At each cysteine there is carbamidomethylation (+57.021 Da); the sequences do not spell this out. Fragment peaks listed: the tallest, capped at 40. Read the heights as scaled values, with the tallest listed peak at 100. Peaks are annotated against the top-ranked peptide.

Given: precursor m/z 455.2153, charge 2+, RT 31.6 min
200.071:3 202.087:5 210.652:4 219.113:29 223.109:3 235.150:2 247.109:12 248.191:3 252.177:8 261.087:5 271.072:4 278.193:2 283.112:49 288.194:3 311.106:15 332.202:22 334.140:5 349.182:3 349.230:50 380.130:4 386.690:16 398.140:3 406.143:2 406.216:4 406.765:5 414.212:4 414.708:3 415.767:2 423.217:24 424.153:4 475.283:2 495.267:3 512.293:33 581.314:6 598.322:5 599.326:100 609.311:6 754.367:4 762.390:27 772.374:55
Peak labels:
y5	599.326
y3	349.230
a2	283.112
y4	512.293
y6	762.390
prec-CH4SO++	423.217
y3-NH3	332.202
b2	311.106
b2-CH4SO	247.109
y2	252.177
y5-H2O	581.314
b3-CH4SO	334.140
b3-H2O	380.130
b3	398.140
y4-NH3	495.267
y2-NH3	235.150
Interpretation: M[Oxidation]YSYPAR[Label:13C(6)]
Certainty: 99%
Mods: oxidation on M1 and a heavy SILAC label on R7
Formula: C34[13C]6H58N10O12S
Monoisotopic mass: 908.4158 Da
Mass error: +0.3 ppm
Matched intensity: 67%
Cleavages seen: 5 of 6
Protein: Heterogeneous nuclear ribonucleoproteins C1/C2 (HNRNPC, P07910)
Residues: 136-142
Residues whose order the peaks leave open: A6-R7

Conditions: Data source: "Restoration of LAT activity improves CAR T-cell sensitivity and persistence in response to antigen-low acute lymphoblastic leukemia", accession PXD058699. Organism(s): Homo sapiens. Recorded for this sample: strain: Jurkat (CD22BBz CAR clone) co-incubated with NALM6; material: cells; time: 15 min co-incubation; extract: phosphopeptides (TiO2 and Fe-NTA enrichment); fraction: high pH fraction 11. The protease here was trypsin. Which instrument and fragmentation? Q Exactive HF-X and HCD.